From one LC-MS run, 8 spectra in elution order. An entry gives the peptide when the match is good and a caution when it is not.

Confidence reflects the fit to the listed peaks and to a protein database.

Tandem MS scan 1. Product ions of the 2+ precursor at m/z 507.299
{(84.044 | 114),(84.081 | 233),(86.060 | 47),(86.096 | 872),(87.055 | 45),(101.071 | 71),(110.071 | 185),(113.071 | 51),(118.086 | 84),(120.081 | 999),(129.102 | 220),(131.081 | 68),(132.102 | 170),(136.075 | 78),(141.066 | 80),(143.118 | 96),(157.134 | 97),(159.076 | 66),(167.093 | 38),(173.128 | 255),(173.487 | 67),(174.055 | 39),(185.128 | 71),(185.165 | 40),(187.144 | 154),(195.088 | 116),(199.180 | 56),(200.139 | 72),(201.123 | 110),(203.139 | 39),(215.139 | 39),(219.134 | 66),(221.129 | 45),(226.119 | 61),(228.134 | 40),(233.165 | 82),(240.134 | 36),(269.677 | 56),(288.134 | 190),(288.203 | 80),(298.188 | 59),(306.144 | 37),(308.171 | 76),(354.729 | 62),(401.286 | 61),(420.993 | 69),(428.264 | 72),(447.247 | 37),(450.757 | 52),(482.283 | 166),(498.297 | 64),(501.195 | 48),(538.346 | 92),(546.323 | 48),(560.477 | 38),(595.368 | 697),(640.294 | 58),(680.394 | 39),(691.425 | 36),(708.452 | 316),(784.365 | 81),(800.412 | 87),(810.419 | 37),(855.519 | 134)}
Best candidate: GTFLGHIRL
Assignment confidence: 0.99
Molecular formula: C47H76N14O11
Monoisotopic mass: 1012.5818 Da
Interpreted peaks: immonium L/I (86.096) | immonium H (110.071) | immonium F (120.081) | a2+ (131.081) | y1+ (132.102) | b2-H2O+ (141.066) | b2+ (159.076) | internal-GH-CO (167.093) | internal-GH (195.088) | y4++ (269.677) | b3-H2O+ (288.134) | y2+ (288.203) | y5++ (298.188) | b3+ (306.144) | internal-LGH (308.171) | y6++ (354.729) | y3+ (401.286) | y7++ (428.264) | precursor-H2O++ (498.297) | y4+ (538.346) | y5+ (595.368) | y6-NH3+ (691.425) | y6+ (708.452) | y7+ (855.519)

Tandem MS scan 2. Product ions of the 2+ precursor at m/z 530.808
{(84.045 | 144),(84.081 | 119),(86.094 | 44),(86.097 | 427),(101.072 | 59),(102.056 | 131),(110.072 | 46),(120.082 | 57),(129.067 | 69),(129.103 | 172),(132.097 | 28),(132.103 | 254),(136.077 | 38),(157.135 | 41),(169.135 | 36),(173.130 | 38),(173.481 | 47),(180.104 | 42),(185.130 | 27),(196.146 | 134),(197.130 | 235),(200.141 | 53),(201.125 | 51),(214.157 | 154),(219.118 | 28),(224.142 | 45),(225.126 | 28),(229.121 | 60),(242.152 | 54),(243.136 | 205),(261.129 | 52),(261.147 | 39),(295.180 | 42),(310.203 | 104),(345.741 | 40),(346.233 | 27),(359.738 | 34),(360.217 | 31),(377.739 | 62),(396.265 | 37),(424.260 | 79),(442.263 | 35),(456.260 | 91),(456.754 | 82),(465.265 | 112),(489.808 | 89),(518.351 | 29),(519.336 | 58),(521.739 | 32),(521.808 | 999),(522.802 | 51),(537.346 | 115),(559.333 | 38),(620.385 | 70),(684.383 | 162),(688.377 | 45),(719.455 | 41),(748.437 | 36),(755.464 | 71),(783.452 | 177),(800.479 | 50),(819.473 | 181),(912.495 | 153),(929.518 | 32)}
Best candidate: QIAKLM[+15.9949]VEL
Assignment confidence: 0.99
Molecular formula: C47H85N11O14S
Monoisotopic mass: 1059.5998 Da
Interpreted peaks: immonium E-H2O (84.045) | immonium K-NH3 (84.081) | immonium L/I (86.097) | a1+ (101.072) | immonium E (102.056) | y1+ (132.103) | internal-IA-CO (157.135) | internal-IA (185.130) | internal-AK (200.141) | internal-VE-CO (201.125) | a2+ (214.157) | b2-H2O+ (224.142) | b2-NH3+ (225.126) | internal-VE (229.121) | b2+ (242.152) | y2-H2O+ (243.136) | internal-LM[+15.9949] (261.129) | y2+ (261.147) | b3-H2O+ (295.180) | y3+ (360.217) | b4-NH3+ (424.260) | b8-H2O++ (456.260) | b8-NH3++ (456.754) | b8++ (465.265) | precursor-H2O++ (521.808) | b5-NH3+ (537.346) | b6-NH3+ (684.383) | y6+ (748.437) | b7-NH3+ (783.452) | b7+ (800.479) | y7+ (819.473) | b8-NH3+ (912.495) | b8+ (929.518)

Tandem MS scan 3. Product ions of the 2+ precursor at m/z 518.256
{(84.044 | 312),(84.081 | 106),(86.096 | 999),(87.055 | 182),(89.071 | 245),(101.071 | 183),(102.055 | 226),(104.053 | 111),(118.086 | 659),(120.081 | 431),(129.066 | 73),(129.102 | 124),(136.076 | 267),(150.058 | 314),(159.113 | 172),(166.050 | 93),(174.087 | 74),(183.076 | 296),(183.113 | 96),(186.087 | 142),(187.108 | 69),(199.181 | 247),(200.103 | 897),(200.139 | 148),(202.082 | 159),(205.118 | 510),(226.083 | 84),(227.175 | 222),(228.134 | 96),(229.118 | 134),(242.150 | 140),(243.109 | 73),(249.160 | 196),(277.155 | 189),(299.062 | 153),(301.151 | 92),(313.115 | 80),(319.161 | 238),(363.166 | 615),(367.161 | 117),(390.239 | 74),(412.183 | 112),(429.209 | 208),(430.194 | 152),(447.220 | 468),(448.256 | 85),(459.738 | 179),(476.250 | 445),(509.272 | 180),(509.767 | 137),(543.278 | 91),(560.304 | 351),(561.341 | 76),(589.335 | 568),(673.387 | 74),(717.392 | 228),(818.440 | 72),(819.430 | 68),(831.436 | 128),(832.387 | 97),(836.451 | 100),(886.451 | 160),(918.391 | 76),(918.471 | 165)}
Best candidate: LLISSENEM
Assignment confidence: 0.70
Interpreted peaks: immonium E-H2O (84.044) | immonium L/I (86.096) | immonium N (87.055) | immonium E (102.055) | immonium M (104.053) | y1+ (150.058) | a2+ (199.181) | b2+ (227.175) | b8+ (886.451)
Probable second peptide in the scan: AQYLLQNSV (2+), giving y1+ (118.086) | b2+ (200.103) | y2+ (205.118) | y3+ (319.161) | b3+ (363.166) | y4+ (447.220) | b4+ (476.250) | y5+ (560.304) | b5+ (589.335) | y6+ (673.387) | b6+ (717.392) | b7+ (831.436) | y7+ (836.451) | b8+ (918.471)

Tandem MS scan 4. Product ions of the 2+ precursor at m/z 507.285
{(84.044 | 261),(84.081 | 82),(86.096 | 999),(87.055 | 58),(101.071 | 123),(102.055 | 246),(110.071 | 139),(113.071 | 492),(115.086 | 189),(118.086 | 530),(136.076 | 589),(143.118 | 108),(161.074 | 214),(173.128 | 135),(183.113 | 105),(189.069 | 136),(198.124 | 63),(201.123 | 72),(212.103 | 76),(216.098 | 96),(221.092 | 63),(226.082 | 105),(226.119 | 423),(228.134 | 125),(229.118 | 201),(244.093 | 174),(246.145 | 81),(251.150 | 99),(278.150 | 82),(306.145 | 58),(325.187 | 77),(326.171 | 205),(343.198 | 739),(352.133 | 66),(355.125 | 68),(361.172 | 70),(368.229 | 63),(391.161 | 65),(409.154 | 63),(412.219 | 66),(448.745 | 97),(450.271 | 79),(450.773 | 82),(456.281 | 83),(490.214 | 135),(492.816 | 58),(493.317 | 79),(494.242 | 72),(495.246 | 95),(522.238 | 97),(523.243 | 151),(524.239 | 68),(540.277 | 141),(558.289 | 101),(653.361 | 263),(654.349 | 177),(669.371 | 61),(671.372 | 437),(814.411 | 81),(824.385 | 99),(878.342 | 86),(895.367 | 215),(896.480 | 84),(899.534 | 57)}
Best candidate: QTLSQLPQV
Assignment confidence: 0.95
Molecular formula: C44H76N12O15
Monoisotopic mass: 1012.5553 Da
Interpreted peaks: immonium Q-NH3 (84.044) | immonium L/I (86.096) | a1+ (101.071) | y1+ (118.086) | internal-LS-CO (173.128) | internal-LS-H2O (183.113) | internal-PQ-CO (198.124) | internal-LS (201.123) | b2-H2O+ (212.103) | internal-SQ (216.098) | internal-PQ (226.119) | y2-H2O+ (228.134) | y2-NH3+ (229.118) | y2+ (246.145) | b3-H2O+ (325.187) | b3-NH3+ (326.171) | b3+ (343.198) | b4-H2O+ (412.219) | y4+ (456.281) | b5-H2O+ (540.277) | b5+ (558.289) | b6-H2O+ (653.361) | b6-NH3+ (654.349) | b6+ (671.372) | b8+ (896.480)
Probable second peptide in the scan: GMYGIENEV (2+), giving b2+ (189.069) | b3+ (352.133) | y3+ (361.172) | b4+ (409.154) | y4+ (490.214) | b5+ (522.238)

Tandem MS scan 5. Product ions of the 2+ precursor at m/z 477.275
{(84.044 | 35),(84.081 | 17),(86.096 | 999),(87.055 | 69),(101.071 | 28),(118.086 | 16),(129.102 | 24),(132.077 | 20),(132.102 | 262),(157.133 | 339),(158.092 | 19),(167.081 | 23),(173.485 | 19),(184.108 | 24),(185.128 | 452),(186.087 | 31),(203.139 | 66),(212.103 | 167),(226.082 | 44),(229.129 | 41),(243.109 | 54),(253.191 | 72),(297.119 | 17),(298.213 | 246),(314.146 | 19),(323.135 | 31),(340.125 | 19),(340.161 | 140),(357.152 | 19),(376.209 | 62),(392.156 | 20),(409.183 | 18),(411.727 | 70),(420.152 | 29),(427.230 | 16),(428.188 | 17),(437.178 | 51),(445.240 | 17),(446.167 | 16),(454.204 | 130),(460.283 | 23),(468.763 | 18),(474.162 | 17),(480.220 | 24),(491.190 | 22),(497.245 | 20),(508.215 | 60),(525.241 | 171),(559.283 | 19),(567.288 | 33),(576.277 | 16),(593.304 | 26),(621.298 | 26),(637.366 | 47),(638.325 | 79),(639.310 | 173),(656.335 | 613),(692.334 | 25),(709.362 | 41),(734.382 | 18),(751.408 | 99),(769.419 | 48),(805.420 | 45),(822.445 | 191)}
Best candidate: ALIPNQNAL
Assignment confidence: 0.99
Molecular formula: C42H72N12O13
Monoisotopic mass: 952.5342 Da
Interpreted peaks: immonium Q-NH3 (84.044) | immonium L/I (86.096) | immonium N (87.055) | immonium Q (101.071) | y1+ (132.102) | a2+ (157.133) | internal-NA-CO (158.092) | internal-PN-CO (184.108) | b2+ (185.128) | internal-NA (186.087) | y2+ (203.139) | internal-PN (212.103) | internal-NQ (243.109) | b3+ (298.213) | internal-QNA (314.146) | internal-PNQ (340.161) | internal-NQN (357.152) | y4-H2O+ (427.230) | internal-NQNA (428.188) | y4+ (445.240) | internal-PNQN (454.204) | precursor-NH3++ (468.763) | internal-PNQNA (525.241) | y5+ (559.283) | b6+ (637.366) | y6-NH3+ (639.310) | y6+ (656.335) | b7-NH3+ (734.382) | b7+ (751.408) | y7+ (769.419) | b8-NH3+ (805.420) | b8+ (822.445)

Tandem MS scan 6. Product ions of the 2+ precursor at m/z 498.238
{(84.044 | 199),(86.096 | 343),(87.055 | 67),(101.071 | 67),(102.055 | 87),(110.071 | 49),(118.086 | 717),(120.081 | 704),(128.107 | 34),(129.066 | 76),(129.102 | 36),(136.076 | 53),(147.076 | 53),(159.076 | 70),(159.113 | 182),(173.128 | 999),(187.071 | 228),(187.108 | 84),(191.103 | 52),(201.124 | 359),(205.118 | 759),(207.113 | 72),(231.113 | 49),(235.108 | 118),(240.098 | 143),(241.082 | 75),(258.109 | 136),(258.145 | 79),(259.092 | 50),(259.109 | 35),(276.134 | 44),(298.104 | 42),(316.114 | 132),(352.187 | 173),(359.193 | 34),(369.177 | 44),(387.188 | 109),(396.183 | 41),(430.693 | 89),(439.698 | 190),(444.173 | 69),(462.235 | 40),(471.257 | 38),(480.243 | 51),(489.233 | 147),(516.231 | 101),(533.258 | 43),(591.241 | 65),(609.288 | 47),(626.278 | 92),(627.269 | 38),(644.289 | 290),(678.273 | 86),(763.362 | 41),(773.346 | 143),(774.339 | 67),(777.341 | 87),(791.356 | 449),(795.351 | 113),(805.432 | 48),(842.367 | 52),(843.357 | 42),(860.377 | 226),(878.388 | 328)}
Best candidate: SLGEEQFSV
Assignment confidence: 0.99
Molecular formula: C43H66N10O17
Monoisotopic mass: 994.4607 Da
Interpreted peaks: immonium E-H2O (84.044) | immonium L/I (86.096) | immonium Q (101.071) | immonium E (102.055) | y1+ (118.086) | immonium F (120.081) | internal-GE-CO (159.076) | a2+ (173.128) | internal-GE (187.071) | y2-H2O+ (187.108) | b2+ (201.124) | y2+ (205.118) | internal-FS-CO (207.113) | internal-FS (235.108) | internal-EQ-H2O (240.098) | internal-EE-H2O (241.082) | internal-EQ (258.109) | b3+ (258.145) | internal-EE (259.092) | internal-QF (276.134) | internal-GEE-H2O (298.104) | internal-GEE (316.114) | y3+ (352.187) | a4+ (359.193) | b4-H2O+ (369.177) | b4+ (387.188) | internal-GEEQ (444.173) | y4-H2O+ (462.235) | y4+ (480.243) | precursor-H2O++ (489.233) | b5+ (516.231) | y5+ (609.288) | b6-H2O+ (626.278) | b6+ (644.289) | a7+ (763.362) | b7-H2O+ (773.346) | y7-H2O+ (777.341) | b7+ (791.356) | y7+ (795.351) | b8-H2O+ (860.377) | b8+ (878.388)

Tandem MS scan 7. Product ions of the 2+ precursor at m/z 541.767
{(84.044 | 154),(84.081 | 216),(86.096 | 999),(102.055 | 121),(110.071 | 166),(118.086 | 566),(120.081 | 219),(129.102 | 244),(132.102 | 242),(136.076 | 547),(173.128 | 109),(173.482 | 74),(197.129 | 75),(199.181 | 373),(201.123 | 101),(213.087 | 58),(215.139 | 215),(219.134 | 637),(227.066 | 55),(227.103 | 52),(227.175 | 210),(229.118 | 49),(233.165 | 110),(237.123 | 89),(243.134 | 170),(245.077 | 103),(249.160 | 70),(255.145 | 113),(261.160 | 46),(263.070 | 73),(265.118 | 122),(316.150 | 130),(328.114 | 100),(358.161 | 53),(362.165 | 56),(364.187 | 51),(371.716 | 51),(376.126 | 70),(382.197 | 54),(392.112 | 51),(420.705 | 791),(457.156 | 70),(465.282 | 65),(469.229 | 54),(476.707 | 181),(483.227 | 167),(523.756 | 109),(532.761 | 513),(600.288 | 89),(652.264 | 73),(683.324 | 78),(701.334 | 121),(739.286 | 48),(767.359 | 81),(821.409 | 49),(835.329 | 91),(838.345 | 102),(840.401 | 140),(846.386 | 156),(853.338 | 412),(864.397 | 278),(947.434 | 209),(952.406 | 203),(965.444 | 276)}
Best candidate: LLEDETYTV
Assignment confidence: 0.99
Molecular formula: C48H75N9O19
Monoisotopic mass: 1081.5179 Da
Interpreted peaks: immonium E-H2O (84.044) | immonium L/I (86.096) | immonium E (102.055) | y1+ (118.086) | immonium Y (136.076) | a2+ (199.181) | y2-H2O+ (201.123) | internal-LE-CO (215.139) | y2+ (219.134) | internal-ED-H2O (227.066) | b2+ (227.175) | internal-TY-CO (237.123) | internal-LE (243.134) | internal-ED (245.077) | internal-TY (265.118) | internal-LED (358.161) | y3-H2O+ (364.187) | y3+ (382.197) | precursor-H2O++ (532.761) | b5+ (600.288) | b6-H2O+ (683.324) | b6+ (701.334) | y7-H2O+ (838.345) | b7-H2O+ (846.386) | b7+ (864.397) | b8-H2O+ (947.434) | b8+ (965.444)

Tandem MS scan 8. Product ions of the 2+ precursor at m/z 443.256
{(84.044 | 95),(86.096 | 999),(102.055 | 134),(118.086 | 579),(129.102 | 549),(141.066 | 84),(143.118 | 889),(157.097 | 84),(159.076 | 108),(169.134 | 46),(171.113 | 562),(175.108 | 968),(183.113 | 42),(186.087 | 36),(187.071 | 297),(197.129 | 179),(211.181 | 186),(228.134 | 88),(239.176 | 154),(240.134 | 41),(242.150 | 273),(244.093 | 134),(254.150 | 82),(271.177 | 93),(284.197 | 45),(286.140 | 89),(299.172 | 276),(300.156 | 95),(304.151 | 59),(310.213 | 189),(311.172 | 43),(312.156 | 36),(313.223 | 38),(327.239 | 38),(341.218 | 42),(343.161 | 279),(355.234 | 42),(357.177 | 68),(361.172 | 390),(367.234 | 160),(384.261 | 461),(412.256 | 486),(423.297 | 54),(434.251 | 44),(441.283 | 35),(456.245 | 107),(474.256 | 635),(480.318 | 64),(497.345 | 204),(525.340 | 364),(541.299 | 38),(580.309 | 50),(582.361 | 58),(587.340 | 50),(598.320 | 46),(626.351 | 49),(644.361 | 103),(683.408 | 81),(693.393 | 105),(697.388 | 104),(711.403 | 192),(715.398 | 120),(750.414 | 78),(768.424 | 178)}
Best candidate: GLAGLLGEGV
Assignment confidence: 0.99
Molecular formula: C39H68N10O13
Monoisotopic mass: 884.4967 Da
Interpreted peaks: immonium E-H2O (84.044) | immonium L/I (86.096) | immonium E (102.055) | y1+ (118.086) | a2+ (143.118) | y2-H2O+ (157.097) | internal-GE-CO (159.076) | b2+ (171.113) | y2+ (175.108) | internal-GE (187.071) | b3+ (242.150) | internal-GEG (244.093) | a4+ (271.177) | internal-GLL (284.197) | y3-H2O+ (286.140) | b4+ (299.172) | internal-LGE (300.156) | y3+ (304.151) | internal-GLLG (341.218) | y4-H2O+ (343.161) | internal-LAGL (355.234) | internal-LGEG (357.177) | y4+ (361.172) | a5+ (384.261) | b5+ (412.256) | precursor-H2O++ (434.251) | y5-H2O+ (456.245) | y5+ (474.256) | a6+ (497.345) | b6+ (525.340) | b7+ (582.361) | y6+ (587.340) | y7-H2O+ (626.351) | y7+ (644.361) | a8+ (683.408) | b8-H2O+ (693.393) | y8-H2O+ (697.388) | b8+ (711.403) | y8+ (715.398) | b9-H2O+ (750.414) | b9+ (768.424)

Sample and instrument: The sample was obtained from Homo sapiens. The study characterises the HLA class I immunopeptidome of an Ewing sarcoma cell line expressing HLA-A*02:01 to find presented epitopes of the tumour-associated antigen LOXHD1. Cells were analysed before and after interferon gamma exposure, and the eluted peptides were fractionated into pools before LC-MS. Sample details: run type: fraction series; strain: SK-N-MC expressing HLA-A*02:01; material: cells; health: Ewing sarcoma; treatment: interferon gamma; dose: 100 IU/mL; time: 24 h; extract: HLA class I peptides (bb7.2 immunoprecipitation); fraction: 8. The peptides went into the measurement without being digested by a protease. Mass spectrometer: Orbitrap Fusion. Fragmentation method: HCD.